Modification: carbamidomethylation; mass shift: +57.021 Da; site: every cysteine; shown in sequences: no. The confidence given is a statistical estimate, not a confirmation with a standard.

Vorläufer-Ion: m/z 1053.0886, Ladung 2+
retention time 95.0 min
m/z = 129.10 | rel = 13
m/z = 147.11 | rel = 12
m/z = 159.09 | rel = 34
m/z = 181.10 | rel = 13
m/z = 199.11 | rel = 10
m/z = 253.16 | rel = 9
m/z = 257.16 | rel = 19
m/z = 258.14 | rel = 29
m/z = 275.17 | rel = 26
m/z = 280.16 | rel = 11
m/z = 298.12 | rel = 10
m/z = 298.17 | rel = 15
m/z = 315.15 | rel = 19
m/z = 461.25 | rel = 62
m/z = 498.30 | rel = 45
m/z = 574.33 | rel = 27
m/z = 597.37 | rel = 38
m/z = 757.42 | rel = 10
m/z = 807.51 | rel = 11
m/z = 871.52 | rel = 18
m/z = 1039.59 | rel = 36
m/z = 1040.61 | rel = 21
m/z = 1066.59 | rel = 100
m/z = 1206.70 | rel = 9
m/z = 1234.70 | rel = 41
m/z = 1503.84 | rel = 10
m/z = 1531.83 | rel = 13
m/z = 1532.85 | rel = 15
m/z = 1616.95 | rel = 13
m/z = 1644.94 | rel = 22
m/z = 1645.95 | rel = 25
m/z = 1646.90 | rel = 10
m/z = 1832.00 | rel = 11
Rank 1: LRLDVPISGDPAPTVIWQK [near certain]
Modifications: none; Chemical formula: C97H157N25O27; Monoisotopic mass: 2104.1681 Da; Precursor mass error: -2.6 ppm; Share of listed intensity explained: 87%; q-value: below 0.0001; Protein: Myosin-binding protein C, cardiac-type (Mybpc3, P56741); Location: 667-685; Neutral mass: 2104.163 Da; Order not fixed by the main ion series: L1-D4, P6-I7, S8-D10, P11-A12, P13-V15
Fragment annotation:
m/z = 129.10 | rel = 13 | id = y1-H2O
m/z = 147.11 | rel = 12 | id = y1
m/z = 159.09 | rel = 34 | id = immonium W
m/z = 181.10 | rel = 13 | id = int(PT-H2O)
m/z = 199.11 | rel = 10 | id = int(PT)
m/z = 253.16 | rel = 9 | id = b2-NH3
m/z = 257.16 | rel = 19 | id = y2-H2O
m/z = 258.14 | rel = 29 | id = y2-NH3
m/z = 275.17 | rel = 26 | id = y2
m/z = 280.16 | rel = 11 | id = int(PIS-H2O)
m/z = 298.12 | rel = 10 | id = unknown
m/z = 298.17 | rel = 15 | id = int(PIS)
m/z = 315.15 | rel = 19 | id = int(WQ)
m/z = 461.25 | rel = 62 | id = y3
m/z = 498.30 | rel = 45 | id = b4
m/z = 574.33 | rel = 27 | id = y4
m/z = 597.37 | rel = 38 | id = b5
m/z = 757.42 | rel = 10 | id = y6-NH3
m/z = 807.51 | rel = 11 | id = b7
m/z = 871.52 | rel = 18 | id = y7
m/z = 1039.59 | rel = 36 | id = y9
m/z = 1040.61 | rel = 21 | id = unknown
m/z = 1066.59 | rel = 100 | id = b10
m/z = 1206.70 | rel = 9 | id = unknown
m/z = 1234.70 | rel = 41 | id = b12
m/z = 1503.84 | rel = 10 | id = unknown
m/z = 1531.83 | rel = 13 | id = b15
m/z = 1532.85 | rel = 15 | id = unknown
m/z = 1616.95 | rel = 13 | id = unknown
m/z = 1644.94 | rel = 22 | id = b16
m/z = 1645.95 | rel = 25 | id = b16 iso1
m/z = 1646.90 | rel = 10 | id = unknown
m/z = 1832.00 | rel = 11 | id = unknown

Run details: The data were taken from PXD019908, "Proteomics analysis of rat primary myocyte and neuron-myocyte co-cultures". The analysed material came from Rattus norvegicus. The digest was prepared with trypsin. The data come from Q Exactive.